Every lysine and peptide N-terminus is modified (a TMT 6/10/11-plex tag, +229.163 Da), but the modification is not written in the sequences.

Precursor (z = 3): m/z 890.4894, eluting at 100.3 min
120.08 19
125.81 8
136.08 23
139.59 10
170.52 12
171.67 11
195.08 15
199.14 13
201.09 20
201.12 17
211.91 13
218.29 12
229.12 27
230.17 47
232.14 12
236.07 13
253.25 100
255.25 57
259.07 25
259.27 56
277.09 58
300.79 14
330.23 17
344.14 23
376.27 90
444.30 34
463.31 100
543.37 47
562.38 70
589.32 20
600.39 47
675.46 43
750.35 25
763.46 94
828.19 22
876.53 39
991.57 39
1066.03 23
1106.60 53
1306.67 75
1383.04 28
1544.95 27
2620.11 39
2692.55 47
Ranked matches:
1) LTVGYLDDAEM(ox)EVVDVLVSK 0.90
Modified residues: oxidation on M11 | Mass error: +6.6 ppm | Intensity explained: 62% | Source protein: Amidase domain-containing protein (KIW84_071051, A0A9D4ZVD8) | Position in protein: 416-435 | Neutral mass: 2668.446 Da | Order not shown by the fragments: L1-T2, A9-E10, M11-V16
Peak annotations:
376.27,y1
463.31,y2
562.38,y3
675.46,y4
444.30,b2
543.37,b3
600.39,b4
763.46,b5
876.53,b6
991.57,b7
1106.60,b8
1306.67,b10
199.14,internal-VV
201.09,internal-AE
201.12,internal-TV
229.12,internal-LD
259.07,internal-EM(ox)-H2O
277.09,internal-EM(ox)
344.14,internal-LDD
136.08,Imm-Y
230.17,whole tag

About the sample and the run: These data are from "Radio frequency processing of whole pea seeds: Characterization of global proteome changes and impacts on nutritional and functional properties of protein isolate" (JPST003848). Taxonomy: Lathyrus oleraceus subsp. oleraceus. Proteolysis: trypsin. Measured on Q Exactive.